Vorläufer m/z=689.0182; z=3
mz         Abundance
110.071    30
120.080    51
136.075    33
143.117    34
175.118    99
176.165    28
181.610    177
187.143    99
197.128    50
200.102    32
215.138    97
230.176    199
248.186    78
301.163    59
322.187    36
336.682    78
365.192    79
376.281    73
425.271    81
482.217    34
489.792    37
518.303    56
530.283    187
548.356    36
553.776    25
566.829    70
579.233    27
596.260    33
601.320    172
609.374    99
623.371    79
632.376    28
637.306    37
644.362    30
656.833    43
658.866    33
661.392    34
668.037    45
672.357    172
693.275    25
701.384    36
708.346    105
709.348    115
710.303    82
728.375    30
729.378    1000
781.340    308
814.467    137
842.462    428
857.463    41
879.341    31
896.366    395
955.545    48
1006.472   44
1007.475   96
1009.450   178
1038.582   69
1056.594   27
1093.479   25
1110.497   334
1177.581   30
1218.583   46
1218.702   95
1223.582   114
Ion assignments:
- y1, 175.118
- y2, 322.187
- y3, 482.217
- y4, 596.260
- y5, 710.303
- y6, 781.340
- y7, 896.366
- y8, 1009.450
- y9, 1110.497
- y10, 1223.582
- b5, 672.357
- b6, 729.378
- b7, 842.462
- b8, 955.545
- b9, 1056.594
- y4-NH3, 579.233
- y5-NH3, 693.275
- y7-NH3, 879.341
- y9-NH3, 1093.479
- b9-H2O, 1038.582
- int IT-CO, 187.143
- int IT-H2O, 197.128
- int AAG, 200.102
- int IT, 215.138
- imm. F, 120.080
Best match: [TMT6plex]-GQDAAGIITIDANNC[Carbamidomethyl]FR - 99%
Modifications: a TMT 6/10/11-plex tag on the N-terminus and carbamidomethylation on C15; Elemental formula: C84[13C]4H142N25[15N]O29S; Share of listed intensity explained: 58%; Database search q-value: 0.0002; From protein: Amidophosphoribosyltransferase (purF, P0AG16); Organism: Escherichia coli; Residues whose order the peaks leave open: G1-A5

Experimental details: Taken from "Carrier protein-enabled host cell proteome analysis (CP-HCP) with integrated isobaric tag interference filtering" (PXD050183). Species: Escherichia coli. The sample: strain: DH5-alpha; material: cell lysate digest; medium: LB broth. The digest was prepared with trypsin. These are HCD spectra acquired on Orbitrap Fusion.